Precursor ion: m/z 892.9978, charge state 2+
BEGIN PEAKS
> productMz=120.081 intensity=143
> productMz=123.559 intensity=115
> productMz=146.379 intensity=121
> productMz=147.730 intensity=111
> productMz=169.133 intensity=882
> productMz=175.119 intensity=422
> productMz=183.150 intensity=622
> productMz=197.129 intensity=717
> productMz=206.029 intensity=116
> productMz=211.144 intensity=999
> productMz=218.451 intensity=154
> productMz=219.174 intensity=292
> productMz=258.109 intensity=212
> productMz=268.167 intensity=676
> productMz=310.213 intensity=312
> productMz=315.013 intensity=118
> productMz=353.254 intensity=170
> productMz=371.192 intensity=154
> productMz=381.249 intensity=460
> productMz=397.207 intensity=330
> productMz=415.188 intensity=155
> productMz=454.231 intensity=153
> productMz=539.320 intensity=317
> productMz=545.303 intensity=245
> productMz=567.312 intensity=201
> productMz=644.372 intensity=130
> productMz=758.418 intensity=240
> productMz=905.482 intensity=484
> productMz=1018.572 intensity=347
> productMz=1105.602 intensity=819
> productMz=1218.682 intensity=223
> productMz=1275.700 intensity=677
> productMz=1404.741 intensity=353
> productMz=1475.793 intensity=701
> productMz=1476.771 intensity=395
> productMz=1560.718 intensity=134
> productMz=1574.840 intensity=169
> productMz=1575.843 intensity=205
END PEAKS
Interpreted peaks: [(175.119, "y1"), (545.303, "y4"), (644.372, "y5"), (758.418, "y6"), (905.482, "y7"), (1018.572, "y8"), (1105.602, "y9"), (1218.682, "y10"), (1275.700, "y11"), (1404.741, "y12"), (1475.793, "y13"), (1574.840, "y14"), (211.144, "b2"), (310.213, "b3"), (381.249, "b4"), (567.312, "b6"), (415.188, "y3-17"), (183.150, "a2"), (353.254, "a4"), (539.320, "a6"), (169.133, "internal-PV-28"), (197.129, "internal-PV"), (258.109, "internal-QE"), (268.167, "internal-PVA"), (371.192, "internal-LQE"), (397.207, "internal-PVAE"), (454.231, "internal-PVAEG"), (120.081, "imm. F"), (1575.843, "y14 M+1")]
Peptide: LPVAEGLSLFNVLQER
Conf.: 99%
Modifications: none | Elemental formula: C81H133N21O24 | Theoretical neutral mass: 1783.9832 Da | Precursor mass error: -1.2 ppm | Explained intensity: 88%

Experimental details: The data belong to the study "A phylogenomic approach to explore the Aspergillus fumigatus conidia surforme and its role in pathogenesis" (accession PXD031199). Proteins were proteolysed with trypsin. Measured on Q Exactive HF.